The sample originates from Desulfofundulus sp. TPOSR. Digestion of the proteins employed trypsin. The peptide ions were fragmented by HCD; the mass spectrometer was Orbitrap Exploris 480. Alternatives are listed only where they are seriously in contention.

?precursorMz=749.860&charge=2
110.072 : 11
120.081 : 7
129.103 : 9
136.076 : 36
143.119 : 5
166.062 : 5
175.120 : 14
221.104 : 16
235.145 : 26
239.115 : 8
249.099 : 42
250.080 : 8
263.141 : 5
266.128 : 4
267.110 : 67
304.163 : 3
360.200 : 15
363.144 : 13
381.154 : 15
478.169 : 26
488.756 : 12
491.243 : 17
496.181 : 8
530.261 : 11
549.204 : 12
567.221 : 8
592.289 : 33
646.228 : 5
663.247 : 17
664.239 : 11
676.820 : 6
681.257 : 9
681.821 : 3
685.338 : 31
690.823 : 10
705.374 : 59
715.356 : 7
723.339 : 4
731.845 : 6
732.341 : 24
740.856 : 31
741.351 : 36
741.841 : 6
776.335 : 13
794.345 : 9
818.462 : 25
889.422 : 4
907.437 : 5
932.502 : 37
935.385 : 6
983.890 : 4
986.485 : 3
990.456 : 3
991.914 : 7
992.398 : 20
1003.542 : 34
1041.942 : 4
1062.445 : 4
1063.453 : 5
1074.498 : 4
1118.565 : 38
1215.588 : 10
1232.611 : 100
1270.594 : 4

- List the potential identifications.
  * EHNDANILTMGQR (prob. 99%)

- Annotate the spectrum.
  imm(H) = 110.072; y1 = 175.120; a2 = 239.115; b2-H2O = 249.099; b2 = 267.110; y3 = 360.200; b3-H2O = 363.144; b3 = 381.154; b4-H2O = 478.169; y4 = 491.243; b4 = 496.181; b5-H2O = 549.204; b5 = 567.221; y5 = 592.289; b6-H2O = 663.247; b6-NH3 = 664.239; y12-NH3++ = 676.820; b6 = 681.257; y12++ = 685.338; y6 = 705.374; precursor-H2O++ = 740.856; precursor-NH3++ = 741.351; b7-H2O = 776.335; b7 = 794.345; y7 = 818.462; b8-H2O = 889.422; b8 = 907.437; y8 = 932.502; y9 = 1003.542; y10 = 1118.565; y11-NH3 = 1215.588; y11 = 1232.611

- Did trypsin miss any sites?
  No.

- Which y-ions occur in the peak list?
  y1, y3, y4, y5, y6, y7, y8, y9, y10, y11 and y12.